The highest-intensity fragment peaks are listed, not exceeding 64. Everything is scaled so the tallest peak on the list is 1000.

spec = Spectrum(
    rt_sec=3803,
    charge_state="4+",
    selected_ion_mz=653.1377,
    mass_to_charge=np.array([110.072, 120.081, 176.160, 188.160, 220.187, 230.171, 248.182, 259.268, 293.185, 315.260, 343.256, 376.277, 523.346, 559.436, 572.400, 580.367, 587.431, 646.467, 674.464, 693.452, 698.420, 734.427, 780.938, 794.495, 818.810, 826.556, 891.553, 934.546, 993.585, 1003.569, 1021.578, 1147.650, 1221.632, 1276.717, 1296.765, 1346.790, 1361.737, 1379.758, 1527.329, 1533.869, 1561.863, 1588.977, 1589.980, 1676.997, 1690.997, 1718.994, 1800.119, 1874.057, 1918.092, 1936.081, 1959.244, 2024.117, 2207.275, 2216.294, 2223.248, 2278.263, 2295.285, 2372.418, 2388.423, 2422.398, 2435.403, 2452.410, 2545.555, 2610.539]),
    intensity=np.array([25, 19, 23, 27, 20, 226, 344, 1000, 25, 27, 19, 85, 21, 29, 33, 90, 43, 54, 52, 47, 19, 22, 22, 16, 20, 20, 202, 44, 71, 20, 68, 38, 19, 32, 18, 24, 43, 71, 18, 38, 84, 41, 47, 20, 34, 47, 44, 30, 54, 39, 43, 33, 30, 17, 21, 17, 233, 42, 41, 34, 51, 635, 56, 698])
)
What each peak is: 376.277 y_1 | 523.346 y_2 | 580.367 y_3 | 693.452 y_4 | 794.495 y_5 | 891.553 y_6 | 1588.977 y_10 | 1936.081 y_13 | 587.431 b_1 | 674.464 b_2 | 934.546 b_4 | 1021.578 b_5 | 1361.737 b_8 | 1718.994 b_9 | 1003.569 b_5-H2O | 559.436 a_1 | 646.467 a_2 | 993.585 a_5 | 1690.997 a_9 | 120.081 F immonium | 230.171 tag ion | 1589.980 y_10 M+1
Matches:
#1 (+229.16)-K(+229.16)SP(+15.99)M(+15.99)SPWGK(+229.16)PTLGFK(+229.16) (prob. 90%)
Molecular formula: C110[13C]16H201N23[15N]4O29S
Monoisotopic mass: 2608.5222 Da
Precursor error: -0.2 ppm
Share of listed intensity explained: 25%
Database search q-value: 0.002
Species: Bacillus subtilis

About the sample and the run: The sample was obtained from Bacillus subtilis PY79. Conditions of this sample: strain: PY79; material: mature spores; extract: high pH reversed-phase peptide fraction; fraction: 8. Digest: trypsin. Instrument used: Orbitrap Fusion.